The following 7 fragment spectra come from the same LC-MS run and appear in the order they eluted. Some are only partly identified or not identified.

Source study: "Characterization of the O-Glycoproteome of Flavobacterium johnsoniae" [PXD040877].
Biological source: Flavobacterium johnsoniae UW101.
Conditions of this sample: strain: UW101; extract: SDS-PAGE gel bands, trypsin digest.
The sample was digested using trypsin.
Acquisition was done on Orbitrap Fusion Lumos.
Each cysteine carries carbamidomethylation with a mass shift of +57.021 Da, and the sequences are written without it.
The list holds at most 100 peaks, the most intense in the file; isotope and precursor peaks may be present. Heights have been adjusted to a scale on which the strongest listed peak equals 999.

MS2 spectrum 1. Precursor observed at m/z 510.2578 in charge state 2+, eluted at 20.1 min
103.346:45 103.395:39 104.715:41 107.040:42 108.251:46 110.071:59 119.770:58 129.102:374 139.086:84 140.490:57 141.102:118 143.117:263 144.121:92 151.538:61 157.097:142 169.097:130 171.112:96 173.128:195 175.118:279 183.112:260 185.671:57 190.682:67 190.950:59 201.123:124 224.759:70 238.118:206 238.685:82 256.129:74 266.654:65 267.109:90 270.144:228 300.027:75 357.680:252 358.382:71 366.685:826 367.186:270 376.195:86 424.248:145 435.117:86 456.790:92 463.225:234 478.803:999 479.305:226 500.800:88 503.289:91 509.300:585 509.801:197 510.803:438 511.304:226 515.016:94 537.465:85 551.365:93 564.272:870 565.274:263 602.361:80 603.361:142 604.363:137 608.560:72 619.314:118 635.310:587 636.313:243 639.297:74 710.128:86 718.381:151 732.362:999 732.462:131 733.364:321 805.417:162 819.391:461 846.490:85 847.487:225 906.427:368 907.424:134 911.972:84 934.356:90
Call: LSSPATSNSR (confidence 75%); else another sequence or form (confidence 25%)
Neutral mass: 1018.501 Da
Annotated peaks: int. PA-CO = 141.102, int. PA = 169.097, a2 = 173.128, y1 = 175.118, b2-H2O = 183.112, b2 = 201.123, int. SPA-H2O = 238.118, int. SPA = 256.129, b3-H2O = 270.144, y7-H2O++ = 357.680, y7++ = 366.685, y7++ isotope = 367.186, y3 = 376.195, y4 = 463.225, y5 = 564.272, y5 isotope = 565.274, y6 = 635.310, y6 isotope = 636.313, y7 = 732.362, y7 isotope = 733.364, y8 = 819.391, y9 = 906.427, y9 isotope = 907.424

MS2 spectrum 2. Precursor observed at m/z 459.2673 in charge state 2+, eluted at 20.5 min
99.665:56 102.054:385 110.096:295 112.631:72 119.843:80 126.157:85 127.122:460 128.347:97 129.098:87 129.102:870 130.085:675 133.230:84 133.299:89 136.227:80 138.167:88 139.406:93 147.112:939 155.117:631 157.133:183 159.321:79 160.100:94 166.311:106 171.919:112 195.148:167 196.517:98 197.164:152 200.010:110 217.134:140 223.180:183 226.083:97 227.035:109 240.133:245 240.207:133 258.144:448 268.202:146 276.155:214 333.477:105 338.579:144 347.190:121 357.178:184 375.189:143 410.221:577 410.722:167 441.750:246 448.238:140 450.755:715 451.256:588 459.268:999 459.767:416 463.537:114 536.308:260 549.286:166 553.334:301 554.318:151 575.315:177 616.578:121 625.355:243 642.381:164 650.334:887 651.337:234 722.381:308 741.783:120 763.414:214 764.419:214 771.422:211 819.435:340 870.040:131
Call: [Delta:H(2)C(2)]-KITTTAEK (confidence 90%)
Explained intensity: 64%; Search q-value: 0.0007; Taxon: Flavobacterium johnsoniae; Neutral mass: 916.520 Da
Annotated peaks: Imm-E = 102.054, a1 = 127.122, y1-H2O = 129.102, y1-NH3 = 130.085, y1 = 147.112, b1 = 155.117, a2 = 240.207, y2-H2O = 258.144, b2 = 268.202, y2 = 276.155, y3 = 347.190, int. TTTA = 375.189, y4 = 448.238, p-NH3++ = 450.755, p-NH3++ isotope = 451.256, p++ = 459.268, p++ isotope = 459.767, y5 = 549.286, b5-H2O = 553.334, b5-NH3 = 554.318, b6-NH3 = 625.355, b6 = 642.381, y6 = 650.334, y6 isotope = 651.337, y7 = 763.414, y7 isotope = 764.419, b7 = 771.422

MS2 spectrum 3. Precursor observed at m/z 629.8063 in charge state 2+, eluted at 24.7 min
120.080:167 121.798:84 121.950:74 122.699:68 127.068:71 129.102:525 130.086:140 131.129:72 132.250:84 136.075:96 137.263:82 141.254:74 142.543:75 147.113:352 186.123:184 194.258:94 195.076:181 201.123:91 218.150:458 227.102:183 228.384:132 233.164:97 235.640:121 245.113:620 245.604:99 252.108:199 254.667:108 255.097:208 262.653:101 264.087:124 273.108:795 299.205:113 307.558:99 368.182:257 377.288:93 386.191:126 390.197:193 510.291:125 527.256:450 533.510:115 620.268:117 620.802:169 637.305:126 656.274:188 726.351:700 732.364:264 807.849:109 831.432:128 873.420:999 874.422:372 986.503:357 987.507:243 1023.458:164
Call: E[Methyl]EIFAQHGDAK (confidence 45%); else EE[Methyl]IFAQHGDAK (confidence 45%)
Taxon: Flavobacterium johnsoniae; Neutral mass: 1257.598 Da
Annotated peaks for the leading candidate: Imm-F = 120.080, y1-H2O = 129.102, y1-NH3 = 130.086, y1 = 147.113, y2-NH3 = 201.123, y2 = 218.150, a2 = 245.113, b2-H2O = 255.097, b2 = 273.108, b3-H2O = 368.182, b3 = 386.191, y4 = 390.197, y5 = 527.256, p-H2O++ = 620.802, y6-H2O = 637.305, y7 = 726.351, y8 = 873.420, y8 isotope = 874.422, y9 = 986.503, y9 isotope = 987.507, b9-H2O = 1023.458

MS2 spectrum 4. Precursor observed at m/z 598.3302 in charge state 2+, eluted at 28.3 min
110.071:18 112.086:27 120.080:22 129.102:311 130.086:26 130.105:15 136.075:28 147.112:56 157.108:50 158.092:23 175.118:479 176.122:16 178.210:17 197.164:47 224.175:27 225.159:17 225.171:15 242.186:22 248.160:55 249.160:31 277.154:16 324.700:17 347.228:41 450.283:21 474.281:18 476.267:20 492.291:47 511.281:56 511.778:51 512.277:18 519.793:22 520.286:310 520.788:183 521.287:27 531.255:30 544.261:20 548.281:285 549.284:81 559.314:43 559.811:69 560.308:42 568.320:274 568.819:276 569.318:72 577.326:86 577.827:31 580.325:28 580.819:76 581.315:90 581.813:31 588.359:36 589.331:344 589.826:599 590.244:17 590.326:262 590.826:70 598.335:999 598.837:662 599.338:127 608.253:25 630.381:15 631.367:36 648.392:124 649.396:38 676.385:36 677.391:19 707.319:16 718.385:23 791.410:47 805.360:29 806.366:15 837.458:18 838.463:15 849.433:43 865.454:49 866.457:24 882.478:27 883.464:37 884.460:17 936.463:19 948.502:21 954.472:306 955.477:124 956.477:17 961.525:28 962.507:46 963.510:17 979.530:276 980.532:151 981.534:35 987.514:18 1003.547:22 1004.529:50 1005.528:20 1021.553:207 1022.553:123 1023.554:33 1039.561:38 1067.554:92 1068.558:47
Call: KIYDSLEVTK (confidence 99%)
Explained intensity: 19%; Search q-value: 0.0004; Taxon: Flavobacterium johnsoniae; Neutral mass: 1194.646 Da; Specificity: one end was not made by the enzyme
Annotated peaks: y1-H2O = 129.102, y1-NH3 = 130.086, y1-H2O isotope = 130.105, Imm-Y = 136.075, y1 = 147.112, b2-H2O = 224.175, b2-NH3 = 225.159, b2 = 242.186, y2 = 248.160, y3 = 347.228, y4 = 476.267, p-H2O++ = 589.331, y6 = 676.385, y6 isotope = 677.391, y7 = 791.410, b7 = 849.433, y8-H2O = 936.463, b8 = 948.502, y8 = 954.472, y8 isotope = 955.477, y8 2nd isotope = 956.477, y9 = 1067.554, y9 isotope = 1068.558

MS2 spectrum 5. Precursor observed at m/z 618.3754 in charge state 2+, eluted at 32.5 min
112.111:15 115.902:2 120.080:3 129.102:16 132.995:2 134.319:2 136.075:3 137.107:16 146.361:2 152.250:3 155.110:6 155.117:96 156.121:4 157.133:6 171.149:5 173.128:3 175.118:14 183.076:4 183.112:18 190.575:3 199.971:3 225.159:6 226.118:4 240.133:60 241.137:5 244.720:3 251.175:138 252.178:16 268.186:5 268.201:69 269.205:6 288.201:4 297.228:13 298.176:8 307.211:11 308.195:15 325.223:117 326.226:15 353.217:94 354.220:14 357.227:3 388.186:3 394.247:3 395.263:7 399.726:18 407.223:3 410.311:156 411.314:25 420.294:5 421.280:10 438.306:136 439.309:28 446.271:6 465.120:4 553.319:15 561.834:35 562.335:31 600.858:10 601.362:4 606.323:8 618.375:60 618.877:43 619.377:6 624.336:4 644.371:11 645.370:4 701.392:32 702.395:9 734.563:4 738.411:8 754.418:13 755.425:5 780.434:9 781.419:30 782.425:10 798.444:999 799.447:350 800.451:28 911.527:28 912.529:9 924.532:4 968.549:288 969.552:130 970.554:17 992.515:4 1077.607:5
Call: [Delta:H(2)C(2)]-IKGIPGPTGTIR (confidence 75%); else another sequence or form (confidence 25%)
Neutral mass: 1234.736 Da
Annotated peaks: a1 = 112.111, y1 = 175.118, b2-NH3 = 251.175, b2-NH3 isotope = 252.178, b2 = 268.201, b2 isotope = 269.205, y2 = 288.201, a3 = 297.228, b3-H2O = 307.211, b3-NH3 = 308.195, b3 = 325.223, b3 isotope = 326.226, y8++ = 399.726, a4 = 410.311, a4 isotope = 411.314, b4-H2O = 420.294, b4-NH3 = 421.280, b4 = 438.306, b4 isotope = 439.309, y4 = 446.271, p++ = 618.375, p++ isotope = 618.877, p++ 2nd isotope = 619.377, y6 = 644.371, y6 isotope = 645.370, y7 = 701.392, y7 isotope = 702.395, y8-H2O = 780.434, y8-NH3 = 781.419, y8-NH3 isotope = 782.425, y8 = 798.444, y8 isotope = 799.447, y8 2nd isotope = 800.451, y9 = 911.527, y9 isotope = 912.529, y10 = 968.549, y10 isotope = 969.552, y10 2nd isotope = 970.554

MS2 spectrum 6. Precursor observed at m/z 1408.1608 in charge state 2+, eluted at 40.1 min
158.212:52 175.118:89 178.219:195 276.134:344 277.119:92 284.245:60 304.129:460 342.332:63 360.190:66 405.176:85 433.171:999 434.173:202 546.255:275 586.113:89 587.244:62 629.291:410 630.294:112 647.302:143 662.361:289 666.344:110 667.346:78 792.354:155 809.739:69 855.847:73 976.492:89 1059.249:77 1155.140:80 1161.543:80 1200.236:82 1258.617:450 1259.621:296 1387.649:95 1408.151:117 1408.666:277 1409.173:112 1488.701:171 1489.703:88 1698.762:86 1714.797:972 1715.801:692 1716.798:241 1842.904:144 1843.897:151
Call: [Delta:H(2)C(2)]-NYEITYYKPETEPANANEPNYIR (confidence 90%)
Explained intensity: 78%; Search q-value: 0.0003; Taxon: Flavobacterium johnsoniae; Neutral mass: 2814.307 Da
Annotated peaks: y1 = 175.118, a2 = 276.134, b2 = 304.129, a3 = 405.176, b3 = 433.171, b3 isotope = 434.173, b4 = 546.255, b5-H2O = 629.291, b5-H2O isotope = 630.294, b5 = 647.302, y5 = 662.361, b6-H2O = 792.354, y8 = 976.492, y11 = 1258.617, y11 isotope = 1259.621, y12 = 1387.649, y13 = 1488.701, y13 isotope = 1489.703, y15 = 1714.797, y15 isotope = 1715.801, y15 2nd isotope = 1716.798, y16 = 1842.904, y16 isotope = 1843.897

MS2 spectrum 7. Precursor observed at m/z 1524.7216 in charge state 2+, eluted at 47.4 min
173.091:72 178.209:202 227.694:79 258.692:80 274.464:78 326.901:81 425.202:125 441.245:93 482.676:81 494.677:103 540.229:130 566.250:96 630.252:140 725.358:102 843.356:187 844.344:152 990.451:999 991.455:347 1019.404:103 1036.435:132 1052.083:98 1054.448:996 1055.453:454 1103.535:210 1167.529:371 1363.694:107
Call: GAGASATGGIGGNVYNSSVFLLPNGM[Oxidation]VDYDK picked at isotope +1 (confidence 60%); else another sequence or form (confidence 40%)
Neutral mass: 3047.429 Da (M+1 peak)
Annotated peaks: int. AT = 173.091, y3 = 425.202, y4 = 540.229, int. PNGM[Oxidation]VD = 630.252, b10-H2O = 725.358, y7 = 843.356, y9-CH4SO = 990.451, y9-CH4SO isotope = 991.455, y9-H2O = 1036.435, y9 = 1054.448, y9 isotope = 1055.453, y10-CH4SO = 1103.535, y10 = 1167.529, y12-CH4SO = 1363.694